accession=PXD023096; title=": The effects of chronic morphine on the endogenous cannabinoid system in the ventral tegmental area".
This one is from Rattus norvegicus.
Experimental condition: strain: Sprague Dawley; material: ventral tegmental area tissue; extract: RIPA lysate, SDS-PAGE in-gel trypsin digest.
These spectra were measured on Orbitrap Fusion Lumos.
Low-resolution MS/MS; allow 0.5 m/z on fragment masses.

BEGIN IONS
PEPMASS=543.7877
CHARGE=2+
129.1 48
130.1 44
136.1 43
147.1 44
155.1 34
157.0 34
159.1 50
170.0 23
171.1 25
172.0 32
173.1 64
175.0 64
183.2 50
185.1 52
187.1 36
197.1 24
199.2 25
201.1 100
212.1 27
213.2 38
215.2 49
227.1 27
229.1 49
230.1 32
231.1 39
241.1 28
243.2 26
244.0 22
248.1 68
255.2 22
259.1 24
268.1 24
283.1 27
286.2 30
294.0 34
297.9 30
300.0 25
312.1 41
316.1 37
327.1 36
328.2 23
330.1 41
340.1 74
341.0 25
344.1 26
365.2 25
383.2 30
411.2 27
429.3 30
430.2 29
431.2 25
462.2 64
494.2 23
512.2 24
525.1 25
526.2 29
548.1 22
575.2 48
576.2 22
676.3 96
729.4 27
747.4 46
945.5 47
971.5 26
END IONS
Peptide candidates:
- (-17.03)-QDLATLDVTK | very strong
Mods: ammonia loss on the N-terminus
Molecular formula: C47H79N11O18
Explained intensity: 28%
Bond coverage: 7 of 9
Order taken from the database: Q1-D2, D7-V8
Marked peaks:
147.1  y1
248.1  y2
462.2  y4
575.2  y5
676.3  y6
747.4  y7
227.1  b2
340.1  b3
411.2  b4
512.2  b5
129.1  y1-H2O
729.4  y7-H2O
494.2  b5-H2O
312.1  a3
576.2  y5 iso1